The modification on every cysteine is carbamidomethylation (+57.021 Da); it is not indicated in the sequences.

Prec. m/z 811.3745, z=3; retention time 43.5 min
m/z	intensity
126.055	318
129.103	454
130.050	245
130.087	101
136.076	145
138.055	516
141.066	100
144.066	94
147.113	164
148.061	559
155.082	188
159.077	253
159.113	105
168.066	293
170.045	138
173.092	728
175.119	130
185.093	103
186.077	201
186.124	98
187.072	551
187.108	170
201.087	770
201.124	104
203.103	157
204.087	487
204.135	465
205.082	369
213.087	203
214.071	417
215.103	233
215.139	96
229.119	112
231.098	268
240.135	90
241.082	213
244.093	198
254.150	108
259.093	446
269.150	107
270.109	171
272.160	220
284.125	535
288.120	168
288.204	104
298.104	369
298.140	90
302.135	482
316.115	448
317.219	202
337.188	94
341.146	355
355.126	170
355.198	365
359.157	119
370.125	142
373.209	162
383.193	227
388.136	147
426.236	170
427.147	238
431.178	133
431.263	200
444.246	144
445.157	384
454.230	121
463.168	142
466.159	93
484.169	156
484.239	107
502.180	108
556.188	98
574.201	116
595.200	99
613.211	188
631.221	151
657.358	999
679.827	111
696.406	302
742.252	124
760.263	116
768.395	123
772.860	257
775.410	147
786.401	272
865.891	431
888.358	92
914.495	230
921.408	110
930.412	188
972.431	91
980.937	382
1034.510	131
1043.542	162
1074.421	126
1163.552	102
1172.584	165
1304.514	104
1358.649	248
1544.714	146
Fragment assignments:
129.103	y1-H2O
130.087	y1-NH3
147.113	y1
159.113	y3 2+
173.092	a2
186.124	y2-H2O
187.108	y2-NH3
201.087	b2
204.135	y2
244.093	internal GEG
254.150	internal TGL-H2O
270.109	internal ETG-H2O
272.160	internal TGL
284.125	b3-H2O
288.120	internal ETG
298.104	internal EGE-H2O
302.135	b3
316.115	internal EGE
317.219	y3
337.188	internal KEP-H2O
341.146	b4-H2O
355.198	internal KEP
359.157	b4
370.125	internal EEE-H2O
373.209	internal TGLT
388.136	internal EEE
431.263	y4
445.157	internal EGEE
454.230	b5-H2O
484.239	internal EKEP
657.358	y6
679.827	y12 2+
768.395	y7-H2O
772.860	y14 2+
786.401	y7
865.891	y16 2+
914.495	y8
921.408	y17-H2O 2+
930.412	y17 2+
972.431	y18-NH3 2+
980.937	y18 2+
1043.542	y9
1172.584	y10
1358.649	y12
1544.714	y14
Candidates:
- AETGLTEGEGEGEEEKEPENLGK | 99%
Elemental formula: C99H158N26O45
Monoisotopic mass: 2431.0874 Da
Precursor error: +5.8 ppm
Intensity explained: 53%
Cleavages seen: 17 of 22
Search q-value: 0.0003
Observed mass: 2431.102 Da
Peptide ends: one end was not made by the enzyme
Order not fixed by the main ion series: A1-E2, G8-E9, G10-E11, G12-E13, P18-E19

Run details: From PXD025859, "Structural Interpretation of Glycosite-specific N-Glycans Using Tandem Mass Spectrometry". The sample: organism: Mus musculus; material: brain; treatment: sialidase. Digestion enzyme: trypsin. These are HCD spectra acquired on Orbitrap Fusion Lumos.